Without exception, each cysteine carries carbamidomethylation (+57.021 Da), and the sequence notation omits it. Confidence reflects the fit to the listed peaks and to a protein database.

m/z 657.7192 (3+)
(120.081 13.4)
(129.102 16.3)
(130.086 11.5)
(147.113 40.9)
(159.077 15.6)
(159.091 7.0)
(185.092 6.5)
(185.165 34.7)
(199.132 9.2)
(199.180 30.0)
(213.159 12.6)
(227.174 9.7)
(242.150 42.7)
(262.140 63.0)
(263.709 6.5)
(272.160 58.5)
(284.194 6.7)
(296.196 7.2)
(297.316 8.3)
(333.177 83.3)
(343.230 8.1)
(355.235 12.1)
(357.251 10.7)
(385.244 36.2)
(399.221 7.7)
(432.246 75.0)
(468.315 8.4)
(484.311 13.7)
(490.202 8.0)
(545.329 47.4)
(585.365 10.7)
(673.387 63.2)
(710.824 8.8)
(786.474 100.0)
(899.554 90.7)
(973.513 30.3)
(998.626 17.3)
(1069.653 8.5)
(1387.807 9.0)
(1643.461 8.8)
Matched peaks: 147.113 y1 +K, 262.140 y2 +D, 333.177 y3 +A, 432.246 y4 +V, 545.329 y5 +L, 673.387 y6 +Q, 786.474 y7 +L, 899.554 y8 +L, 998.626 y9 +V, 1069.653 y10 +A, 159.077 b2 +TG, 272.160 b3 +I, 385.244 b4 +I, 484.311 b5 +V, 585.365 b6 +T, 973.513 b10, 129.102 y1-H2O, 130.086 y1-NH3, 357.251 a4, 185.165 internal-IV-CO, 199.180 internal-II-CO, 213.159 internal-IV, 227.174 internal-II, 242.150 internal-LQ, 284.194 internal-GII, 355.235 internal-LLQ, 399.221 internal-LVAD, 468.315 internal-LLQL
Suggested sequence: TGIIVTTSEAVLLQLVADK
How sure: 0.99
Modifications: none
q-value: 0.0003
Protein match: Isochorismatase domain-containing protein 1 (ISOC1, A6QLY4)
Residues: 255-273
Stretches of unproven order: T1-G2, T7-E9

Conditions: Sample species: Bos taurus. Laser capture microdissection of three cortical regions; soluble and insoluble fractions prepared; reduction, alkylation, Lys-C/trypsin digestion; LC-MS/MS on Q Exactive Plus. Enzymatic digestion was performed using trypsin. Fragment spectra were generated by HCD and measured on Q Exactive Plus.